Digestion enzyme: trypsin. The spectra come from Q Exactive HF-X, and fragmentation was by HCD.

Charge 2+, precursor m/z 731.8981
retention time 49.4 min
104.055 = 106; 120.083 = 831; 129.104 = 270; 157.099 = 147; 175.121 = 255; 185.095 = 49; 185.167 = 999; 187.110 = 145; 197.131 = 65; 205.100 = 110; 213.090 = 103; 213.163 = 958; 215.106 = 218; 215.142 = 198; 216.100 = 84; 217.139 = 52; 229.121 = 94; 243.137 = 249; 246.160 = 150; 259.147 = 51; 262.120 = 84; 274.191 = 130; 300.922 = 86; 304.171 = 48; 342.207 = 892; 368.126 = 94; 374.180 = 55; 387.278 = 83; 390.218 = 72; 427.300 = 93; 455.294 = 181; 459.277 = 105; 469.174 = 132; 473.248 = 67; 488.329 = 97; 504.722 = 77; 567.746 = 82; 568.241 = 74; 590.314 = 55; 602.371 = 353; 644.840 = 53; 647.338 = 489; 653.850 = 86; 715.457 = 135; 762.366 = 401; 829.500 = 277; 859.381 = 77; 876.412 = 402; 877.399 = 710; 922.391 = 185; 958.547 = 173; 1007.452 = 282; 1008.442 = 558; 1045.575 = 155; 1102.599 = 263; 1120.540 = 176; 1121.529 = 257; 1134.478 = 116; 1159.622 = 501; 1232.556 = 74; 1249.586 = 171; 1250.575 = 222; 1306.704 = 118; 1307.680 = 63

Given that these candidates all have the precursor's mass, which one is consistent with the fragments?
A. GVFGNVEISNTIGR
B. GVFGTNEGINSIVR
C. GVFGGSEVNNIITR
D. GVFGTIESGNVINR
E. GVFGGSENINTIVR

Answer: E
How many b and y ions match? 7 for A, 8 for B, 9 for C, 6 for D and 13 for E.

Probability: 99%
Fragment annotation: y1 at 175.12; y2 at 274.19; y3 at 387.28; y4 at 488.33; y5 at 602.37; y6 at 715.46; y7 at 829.50; y8 at 958.55; y9 at 1045.58; y10 at 1102.60; y11 at 1159.62; y12 at 1306.70; y12^2+ at 653.85; b2 at 157.10; b3 at 304.17; y12-H2O^2+ at 644.84; a2 at 129.10; FGG internal at 262.12; imm F at 120.08